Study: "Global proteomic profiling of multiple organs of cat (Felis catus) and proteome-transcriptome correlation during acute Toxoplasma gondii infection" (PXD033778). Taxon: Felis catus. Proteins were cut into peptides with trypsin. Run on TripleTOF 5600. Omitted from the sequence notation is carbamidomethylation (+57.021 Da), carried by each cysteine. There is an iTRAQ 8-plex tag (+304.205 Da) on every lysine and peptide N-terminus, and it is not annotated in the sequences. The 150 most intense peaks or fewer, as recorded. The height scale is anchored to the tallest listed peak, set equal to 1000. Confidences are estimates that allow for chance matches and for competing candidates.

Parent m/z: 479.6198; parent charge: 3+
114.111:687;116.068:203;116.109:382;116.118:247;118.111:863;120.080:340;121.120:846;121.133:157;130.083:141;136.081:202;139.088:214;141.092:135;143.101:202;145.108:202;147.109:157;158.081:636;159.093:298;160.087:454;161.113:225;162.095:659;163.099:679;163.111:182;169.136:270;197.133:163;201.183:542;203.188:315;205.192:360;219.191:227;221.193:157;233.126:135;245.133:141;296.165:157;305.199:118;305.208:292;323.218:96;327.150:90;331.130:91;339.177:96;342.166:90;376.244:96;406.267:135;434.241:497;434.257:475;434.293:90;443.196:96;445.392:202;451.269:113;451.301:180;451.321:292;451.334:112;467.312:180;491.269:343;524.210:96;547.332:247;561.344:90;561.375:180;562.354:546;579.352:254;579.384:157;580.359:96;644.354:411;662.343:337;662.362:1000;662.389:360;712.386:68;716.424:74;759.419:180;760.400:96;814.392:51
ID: ELDPVQK
How sure: confident
Also possible: none found
Mods: only the fixed ones; Precursor mass error: -8.4 ppm; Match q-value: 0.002; Protein: ATP synthase peripheral stalk subunit F6, mitochondrial (ATP5PF, A0ABI7YEX0); Location: 48-54; Order not shown by the fragments: none
Fragment annotation: y1 at 451.321, y2 at 579.384, b1 at 434.257, b2 at 547.332, b3 at 662.362, b4 at 759.419, y1-NH3 at 434.293, y2-NH3 at 562.354, b3-H2O at 644.354, a1 at 406.267, reporter ion at 114.111, reporter ion at 116.109, reporter ion at 116.118, reporter ion at 118.111, reporter ion at 121.120